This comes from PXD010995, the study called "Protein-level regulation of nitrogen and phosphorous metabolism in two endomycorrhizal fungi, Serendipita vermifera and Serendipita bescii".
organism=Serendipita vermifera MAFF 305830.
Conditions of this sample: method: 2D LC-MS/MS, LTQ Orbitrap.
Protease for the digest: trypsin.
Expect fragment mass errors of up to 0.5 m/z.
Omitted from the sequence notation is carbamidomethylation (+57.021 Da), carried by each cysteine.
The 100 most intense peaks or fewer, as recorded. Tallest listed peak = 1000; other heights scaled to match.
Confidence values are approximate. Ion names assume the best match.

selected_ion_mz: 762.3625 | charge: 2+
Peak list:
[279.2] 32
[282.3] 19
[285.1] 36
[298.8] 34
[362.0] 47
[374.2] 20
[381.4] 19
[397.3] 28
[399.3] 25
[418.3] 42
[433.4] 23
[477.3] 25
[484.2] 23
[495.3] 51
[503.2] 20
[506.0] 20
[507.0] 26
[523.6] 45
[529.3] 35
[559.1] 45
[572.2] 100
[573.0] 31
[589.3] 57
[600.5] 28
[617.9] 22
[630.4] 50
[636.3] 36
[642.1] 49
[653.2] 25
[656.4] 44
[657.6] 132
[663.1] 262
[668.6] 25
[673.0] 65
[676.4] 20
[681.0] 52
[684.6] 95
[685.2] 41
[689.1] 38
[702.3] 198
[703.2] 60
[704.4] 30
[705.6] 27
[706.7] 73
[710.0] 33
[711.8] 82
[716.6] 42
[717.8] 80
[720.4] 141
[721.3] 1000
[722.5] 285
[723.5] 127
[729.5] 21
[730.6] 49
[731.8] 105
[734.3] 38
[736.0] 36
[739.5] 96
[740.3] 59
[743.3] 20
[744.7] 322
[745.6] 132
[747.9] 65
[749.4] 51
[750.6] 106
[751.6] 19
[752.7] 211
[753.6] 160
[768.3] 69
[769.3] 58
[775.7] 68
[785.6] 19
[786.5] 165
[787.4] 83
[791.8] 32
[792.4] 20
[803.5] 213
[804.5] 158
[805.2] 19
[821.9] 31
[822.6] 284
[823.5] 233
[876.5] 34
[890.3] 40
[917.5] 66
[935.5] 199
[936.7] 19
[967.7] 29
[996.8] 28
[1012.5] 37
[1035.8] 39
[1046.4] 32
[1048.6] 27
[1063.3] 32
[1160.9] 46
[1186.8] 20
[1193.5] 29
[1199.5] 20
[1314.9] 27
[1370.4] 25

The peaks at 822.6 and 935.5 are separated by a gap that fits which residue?
They sit 112.9 apart, and that matches leucine or isoleucine (L/I) (residue mass 113.1).

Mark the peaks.
495.3 = y4, 721.3 = y6, 822.6 = y7, 935.5 = y8, 663.1 = y11++, 589.3 = b5, 702.3 = b6, 803.5 = b7, 477.3 = y4-H2O, 917.5 = y8-H2O, 572.2 = b5-NH3, 684.6 = b6-H2O, 785.6 = b7-H2O, 786.5 = b7-NH3, 1012.5 = b9-NH3, 433.4 = a4, 573.0 = b5-NH3 isotope, 703.2 = b6 isotope, 787.4 = b7-NH3 isotope, 936.7 = y8 isotope

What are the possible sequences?
#1 AQFNQLTPENSM[Oxidation]K, probability 0.99

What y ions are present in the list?
y4, y6, y7, y8 and y11.

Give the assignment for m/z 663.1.
The signal at m/z 663.1 corresponds to y11++, namely the last 11 residues (FNQLTPENSMK), charge 2+.

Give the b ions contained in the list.
b5, b6 and b7.

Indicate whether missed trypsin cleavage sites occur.
It has none.